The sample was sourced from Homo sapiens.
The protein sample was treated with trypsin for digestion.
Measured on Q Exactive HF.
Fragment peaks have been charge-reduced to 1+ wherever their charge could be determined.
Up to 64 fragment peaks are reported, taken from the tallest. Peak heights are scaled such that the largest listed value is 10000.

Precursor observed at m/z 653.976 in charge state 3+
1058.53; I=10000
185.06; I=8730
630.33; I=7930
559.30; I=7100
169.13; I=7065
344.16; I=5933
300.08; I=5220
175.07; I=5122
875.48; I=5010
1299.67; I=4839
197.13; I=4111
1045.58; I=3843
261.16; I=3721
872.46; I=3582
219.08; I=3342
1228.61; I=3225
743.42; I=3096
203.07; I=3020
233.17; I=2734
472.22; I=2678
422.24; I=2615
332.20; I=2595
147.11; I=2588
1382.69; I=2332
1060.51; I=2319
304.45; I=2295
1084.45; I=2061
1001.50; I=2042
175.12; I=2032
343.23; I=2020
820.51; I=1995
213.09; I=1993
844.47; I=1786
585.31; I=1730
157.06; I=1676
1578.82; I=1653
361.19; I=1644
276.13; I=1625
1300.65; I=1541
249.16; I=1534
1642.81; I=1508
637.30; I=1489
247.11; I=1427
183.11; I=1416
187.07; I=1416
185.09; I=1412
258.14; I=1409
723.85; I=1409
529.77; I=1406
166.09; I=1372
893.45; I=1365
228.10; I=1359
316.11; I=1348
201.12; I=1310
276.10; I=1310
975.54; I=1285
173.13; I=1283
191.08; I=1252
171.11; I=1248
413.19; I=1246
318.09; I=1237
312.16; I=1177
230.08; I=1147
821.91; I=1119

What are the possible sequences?
DSDPVM(ox)AGIGEEIAHFQK
P(correct): 99%

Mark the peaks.
y1+	147.11
y3+	422.24
y4+	559.30
y5+	630.33
y6+	743.42
y7+	872.46
y8+	1001.50
y9+	1058.53
y9++	529.77
y11+	1228.61
y12+	1299.67
y13++	723.85
y15+	1642.81
y15++	821.91
b2+	203.07
b3+	318.09
y2-NH3+	258.14
y13-CH4SO+	1382.69
y15-CH4SO+	1578.82
b2-H2O+	185.06
b3-H2O+	300.08
a2+	175.07
int PV-CO	169.13
int GI	171.11
int DP-CO	185.09
int GE	187.07
int M(ox)A-CO	191.08
int PV	197.13
int DP	213.09
int M(ox)A	219.08
int VM(ox)	247.11
int M(ox)AG	276.10
int FQ	276.13
int DPV	312.16
int GEE	316.11
int PVM(ox)	344.16
int PVM(ox)AG	472.22
int PVM(ox)AGI	585.31